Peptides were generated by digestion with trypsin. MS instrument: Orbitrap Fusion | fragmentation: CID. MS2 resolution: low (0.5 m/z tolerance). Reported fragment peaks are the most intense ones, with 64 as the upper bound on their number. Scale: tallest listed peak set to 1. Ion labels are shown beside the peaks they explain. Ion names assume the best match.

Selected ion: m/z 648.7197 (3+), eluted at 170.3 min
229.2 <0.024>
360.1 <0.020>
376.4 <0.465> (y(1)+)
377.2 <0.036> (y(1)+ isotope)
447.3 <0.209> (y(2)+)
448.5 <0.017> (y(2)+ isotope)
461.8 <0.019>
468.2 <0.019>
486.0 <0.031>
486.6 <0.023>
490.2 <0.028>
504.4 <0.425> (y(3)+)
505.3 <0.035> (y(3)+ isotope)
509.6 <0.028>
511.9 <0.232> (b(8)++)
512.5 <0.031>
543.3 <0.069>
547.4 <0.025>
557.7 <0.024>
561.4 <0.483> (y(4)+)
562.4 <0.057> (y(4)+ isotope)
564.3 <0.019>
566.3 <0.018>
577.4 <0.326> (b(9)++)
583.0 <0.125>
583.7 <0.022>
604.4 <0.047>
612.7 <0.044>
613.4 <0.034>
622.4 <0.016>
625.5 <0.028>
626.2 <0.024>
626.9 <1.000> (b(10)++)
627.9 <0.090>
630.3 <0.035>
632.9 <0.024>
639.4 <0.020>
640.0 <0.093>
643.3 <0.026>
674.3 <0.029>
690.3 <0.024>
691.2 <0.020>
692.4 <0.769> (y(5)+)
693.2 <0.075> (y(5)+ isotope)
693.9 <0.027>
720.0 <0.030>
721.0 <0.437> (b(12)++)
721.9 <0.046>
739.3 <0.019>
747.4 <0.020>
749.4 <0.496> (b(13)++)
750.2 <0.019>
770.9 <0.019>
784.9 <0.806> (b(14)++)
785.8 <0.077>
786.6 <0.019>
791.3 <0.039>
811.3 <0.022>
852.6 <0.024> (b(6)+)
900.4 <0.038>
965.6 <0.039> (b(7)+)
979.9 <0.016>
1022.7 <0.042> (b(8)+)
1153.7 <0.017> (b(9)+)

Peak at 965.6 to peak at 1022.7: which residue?
The spacing of 57.1 matches glycine (G), whose residue mass is 57.0.

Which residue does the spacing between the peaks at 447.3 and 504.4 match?
Spacing 57.1 -> glycine (G), residue mass 57.0.

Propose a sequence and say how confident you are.
- [TMT6plex]-LLDPALLGMVMGGAK[TMT6plex] (0.99)

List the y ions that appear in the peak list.
y1, y2, y3, y4 and y5.

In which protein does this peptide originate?
Pre-rrna-processing protein esf2 (PAPYR_1375, A0ABQ8UST1), residues 215 to 229.

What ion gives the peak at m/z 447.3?
m/z 447.3 corresponds to y(2)+, i.e. the last 2 residues (AK), charge 1+.

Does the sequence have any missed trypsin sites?
No site was missed.